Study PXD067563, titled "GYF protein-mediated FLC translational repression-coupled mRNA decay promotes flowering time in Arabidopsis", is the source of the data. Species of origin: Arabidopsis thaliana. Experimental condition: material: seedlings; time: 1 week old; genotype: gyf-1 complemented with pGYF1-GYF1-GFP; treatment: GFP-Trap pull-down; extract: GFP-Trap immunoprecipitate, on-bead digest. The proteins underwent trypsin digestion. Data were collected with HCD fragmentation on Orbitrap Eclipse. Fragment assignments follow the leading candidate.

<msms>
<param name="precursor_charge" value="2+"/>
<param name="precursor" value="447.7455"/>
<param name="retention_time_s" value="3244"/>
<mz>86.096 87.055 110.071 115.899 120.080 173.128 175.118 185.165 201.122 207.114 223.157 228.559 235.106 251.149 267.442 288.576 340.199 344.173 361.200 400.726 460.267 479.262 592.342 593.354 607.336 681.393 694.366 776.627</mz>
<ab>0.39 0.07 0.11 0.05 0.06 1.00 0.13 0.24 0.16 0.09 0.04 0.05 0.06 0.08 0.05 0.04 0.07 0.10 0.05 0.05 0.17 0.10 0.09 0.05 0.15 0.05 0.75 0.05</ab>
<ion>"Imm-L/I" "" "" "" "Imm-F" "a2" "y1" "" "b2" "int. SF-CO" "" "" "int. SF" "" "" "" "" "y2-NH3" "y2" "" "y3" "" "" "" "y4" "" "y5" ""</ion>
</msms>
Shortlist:
1. SISFVWR	good, 95%
2. SLSFVWR	speculative, 5%
I/L variants: identical fragment masses.
Calculated monoisotopic mass: 893.4759 Da
Matched intensity: 72%
Measured neutral mass: 893.476 Da
Residues whose order the peaks leave open: S1-I2